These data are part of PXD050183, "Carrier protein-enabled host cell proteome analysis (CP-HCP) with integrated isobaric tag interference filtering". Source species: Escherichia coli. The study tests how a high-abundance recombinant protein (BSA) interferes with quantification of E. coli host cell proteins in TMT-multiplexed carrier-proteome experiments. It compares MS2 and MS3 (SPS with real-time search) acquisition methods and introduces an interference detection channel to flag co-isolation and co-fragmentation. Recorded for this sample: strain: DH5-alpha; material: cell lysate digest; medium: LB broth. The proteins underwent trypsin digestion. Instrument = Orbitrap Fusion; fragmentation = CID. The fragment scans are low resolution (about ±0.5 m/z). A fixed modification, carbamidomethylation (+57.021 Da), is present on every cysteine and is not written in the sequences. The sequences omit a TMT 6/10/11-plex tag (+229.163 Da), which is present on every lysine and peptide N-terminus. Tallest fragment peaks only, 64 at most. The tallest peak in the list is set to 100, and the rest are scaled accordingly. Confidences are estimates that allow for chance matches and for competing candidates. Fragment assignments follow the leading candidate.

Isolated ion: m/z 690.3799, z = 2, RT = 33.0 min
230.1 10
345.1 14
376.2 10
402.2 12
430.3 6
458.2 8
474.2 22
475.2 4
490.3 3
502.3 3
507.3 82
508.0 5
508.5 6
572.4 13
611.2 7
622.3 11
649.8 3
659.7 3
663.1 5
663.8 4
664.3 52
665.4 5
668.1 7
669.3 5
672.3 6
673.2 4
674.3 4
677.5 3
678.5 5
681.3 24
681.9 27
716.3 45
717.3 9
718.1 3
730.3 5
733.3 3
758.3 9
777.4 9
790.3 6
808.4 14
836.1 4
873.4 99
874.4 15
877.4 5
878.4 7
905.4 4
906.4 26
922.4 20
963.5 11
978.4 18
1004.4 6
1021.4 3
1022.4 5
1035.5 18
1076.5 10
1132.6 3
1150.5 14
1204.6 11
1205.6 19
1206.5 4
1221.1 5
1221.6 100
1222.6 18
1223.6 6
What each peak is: 376.2 [y1], 507.3 [y2], 622.3 [y3], 808.4 [y4], 922.4 [y5], 1035.5 [y6], 345.1 [b1], 458.2 [b2], 572.4 [b3], 758.3 [b4], 873.4 [b5], 1004.4 [b6], 490.3 [y2-17], 905.4 [y5-17], 430.3 [a2], 730.3 [a4], 681.3 [p-18^2], 874.4 [b5 M+1]
Peptide call: DINWDMK
How sure: confident
Modified residues: only the fixed ones | Formula: C56[13C]8H100N12[15N]2O17S | Calculated mass: 1378.7321 Da | Share of listed intensity explained: 40% | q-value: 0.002 | Source protein: Valine--tRNA ligase (valS, Q8XCB3) | Observed mass: 1378.745 Da | Order taken from the database: none